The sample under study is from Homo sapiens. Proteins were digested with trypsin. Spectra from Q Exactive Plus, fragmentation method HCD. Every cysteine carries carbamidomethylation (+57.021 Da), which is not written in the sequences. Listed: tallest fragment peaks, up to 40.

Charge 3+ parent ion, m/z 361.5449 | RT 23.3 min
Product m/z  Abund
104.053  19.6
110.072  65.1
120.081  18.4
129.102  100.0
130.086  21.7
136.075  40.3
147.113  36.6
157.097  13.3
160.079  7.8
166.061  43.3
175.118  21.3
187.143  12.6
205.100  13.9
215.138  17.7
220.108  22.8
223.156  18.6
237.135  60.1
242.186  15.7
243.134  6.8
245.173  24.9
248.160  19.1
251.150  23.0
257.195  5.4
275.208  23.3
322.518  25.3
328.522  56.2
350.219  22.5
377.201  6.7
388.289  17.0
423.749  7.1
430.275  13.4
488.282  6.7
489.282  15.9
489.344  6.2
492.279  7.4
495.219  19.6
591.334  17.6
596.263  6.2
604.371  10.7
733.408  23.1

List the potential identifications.
VHLEDTLKK
Confidence: 0.99

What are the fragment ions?
110.072	imm H
129.102	y1-18
130.086	y1-17
147.113	y1
237.135	b2
245.173	y4^2
257.195	y2-18
275.208	y2
328.522	y8^3
350.219	b3
388.289	y3
423.749	y7^2
489.344	y4
492.279	y8^2
495.219	internal-HLED
604.371	y5
733.408	y6